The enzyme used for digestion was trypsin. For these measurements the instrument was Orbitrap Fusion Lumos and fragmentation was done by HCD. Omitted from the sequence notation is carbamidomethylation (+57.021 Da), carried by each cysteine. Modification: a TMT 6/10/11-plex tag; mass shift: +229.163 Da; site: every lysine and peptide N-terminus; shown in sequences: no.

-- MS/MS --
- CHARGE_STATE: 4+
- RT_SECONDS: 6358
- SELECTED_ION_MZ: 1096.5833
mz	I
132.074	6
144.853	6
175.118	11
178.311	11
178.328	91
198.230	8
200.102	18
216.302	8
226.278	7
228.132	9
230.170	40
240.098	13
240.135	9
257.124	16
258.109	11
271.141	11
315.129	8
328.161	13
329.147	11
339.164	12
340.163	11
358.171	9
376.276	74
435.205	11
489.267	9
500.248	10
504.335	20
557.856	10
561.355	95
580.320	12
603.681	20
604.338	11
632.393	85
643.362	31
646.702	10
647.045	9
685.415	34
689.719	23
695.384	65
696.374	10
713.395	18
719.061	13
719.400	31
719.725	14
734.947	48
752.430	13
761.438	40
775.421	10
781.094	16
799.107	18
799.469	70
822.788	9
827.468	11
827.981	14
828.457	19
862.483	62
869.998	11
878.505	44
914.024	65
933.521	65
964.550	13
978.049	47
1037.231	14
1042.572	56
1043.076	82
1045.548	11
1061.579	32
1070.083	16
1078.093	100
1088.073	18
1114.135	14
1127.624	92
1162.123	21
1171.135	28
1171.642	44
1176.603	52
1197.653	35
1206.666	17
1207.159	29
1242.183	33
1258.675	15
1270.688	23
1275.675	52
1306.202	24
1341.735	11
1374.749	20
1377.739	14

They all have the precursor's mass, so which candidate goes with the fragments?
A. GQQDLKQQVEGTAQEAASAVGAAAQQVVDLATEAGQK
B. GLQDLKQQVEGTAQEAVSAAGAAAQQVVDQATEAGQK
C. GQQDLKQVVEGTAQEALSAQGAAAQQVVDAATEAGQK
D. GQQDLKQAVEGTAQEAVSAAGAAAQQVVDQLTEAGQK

B, peptide GLQDLKQQVEGTAQEAVSAAGAAAQQVVDQATEAGQK.

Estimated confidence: very strong
Identified fragments: 200.102 [int AQ], 228.132 [int QV], 230.170 [tag ion], 240.098 [int QE-H2O], 257.124 [int QQ], 258.109 [int QE], 271.141 [int AAQ], 315.129 [int DQA], 328.161 [int AQQ], 329.147 [int AQE], 358.171 [int GTAQ], 376.276 [y1], 504.335 [y2], 561.355 [y3], 632.393 [y4], 643.362 [b4], 685.415 [b8 2+], 734.947 [b9 2+], 761.438 [y5], 799.469 [b10 2+], 827.981 [b11 2+], 862.483 [y6], 869.998 [b12-NH3 2+], 878.505 [b12 2+], 914.024 [b13 2+], 933.521 [y7], 978.049 [b14 2+], 1042.572 [b15 2+], 1043.076 [b15 2+ iso1], 1061.579 [y8], 1078.093 [b16 2+], 1127.624 [b17 2+], 1171.135 [b18 2+], 1171.642 [b18 2+ iso1], 1176.603 [y9], 1197.653 [b19-H2O 2+], 1206.666 [b19 2+], 1207.159 [b19 2+ iso1], 1242.183 [b20 2+], 1270.688 [b21 2+], 1275.675 [y10], 1306.202 [b22 2+], 1341.735 [b23 2+], 1374.749 [y11]